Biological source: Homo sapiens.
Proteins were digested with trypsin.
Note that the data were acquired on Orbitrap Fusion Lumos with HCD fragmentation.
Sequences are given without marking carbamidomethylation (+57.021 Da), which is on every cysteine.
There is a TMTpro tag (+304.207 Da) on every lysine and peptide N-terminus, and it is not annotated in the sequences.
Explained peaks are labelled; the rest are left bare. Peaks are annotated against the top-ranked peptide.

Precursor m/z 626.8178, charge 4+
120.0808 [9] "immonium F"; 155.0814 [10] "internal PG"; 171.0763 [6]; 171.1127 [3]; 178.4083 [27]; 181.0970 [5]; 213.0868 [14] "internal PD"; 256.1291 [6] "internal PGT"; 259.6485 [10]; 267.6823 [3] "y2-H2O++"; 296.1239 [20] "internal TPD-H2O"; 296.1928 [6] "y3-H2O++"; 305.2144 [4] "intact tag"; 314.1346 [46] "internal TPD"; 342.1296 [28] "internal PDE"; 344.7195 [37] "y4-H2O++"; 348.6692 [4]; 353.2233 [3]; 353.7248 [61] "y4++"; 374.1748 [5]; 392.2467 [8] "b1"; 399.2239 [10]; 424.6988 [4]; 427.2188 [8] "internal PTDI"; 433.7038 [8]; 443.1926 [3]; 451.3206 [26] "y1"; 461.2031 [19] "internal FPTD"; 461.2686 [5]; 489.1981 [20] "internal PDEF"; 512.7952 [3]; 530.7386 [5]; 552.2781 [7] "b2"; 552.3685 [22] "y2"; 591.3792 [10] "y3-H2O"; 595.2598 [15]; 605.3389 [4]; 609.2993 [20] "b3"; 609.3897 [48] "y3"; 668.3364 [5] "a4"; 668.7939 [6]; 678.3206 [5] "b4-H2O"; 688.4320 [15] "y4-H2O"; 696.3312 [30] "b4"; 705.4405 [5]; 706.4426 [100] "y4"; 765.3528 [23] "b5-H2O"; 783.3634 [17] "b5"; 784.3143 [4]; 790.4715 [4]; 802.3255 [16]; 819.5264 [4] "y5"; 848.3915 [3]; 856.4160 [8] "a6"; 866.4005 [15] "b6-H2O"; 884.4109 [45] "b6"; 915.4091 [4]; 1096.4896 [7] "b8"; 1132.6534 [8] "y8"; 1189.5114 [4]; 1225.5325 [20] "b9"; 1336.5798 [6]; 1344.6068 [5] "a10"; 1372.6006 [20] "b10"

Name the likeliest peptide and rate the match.
SCGSSTPDEFPTDIPGTK
Match probability: 0.99

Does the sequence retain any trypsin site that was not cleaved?
It has none.

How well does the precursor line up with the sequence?
Error +0.9 ppm vs. calculated m/z 626.8172.

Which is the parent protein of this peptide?
Eukaryotic translation initiation factor 2 subunit 3 (EIF2S3, P41091), residues 104 to 121.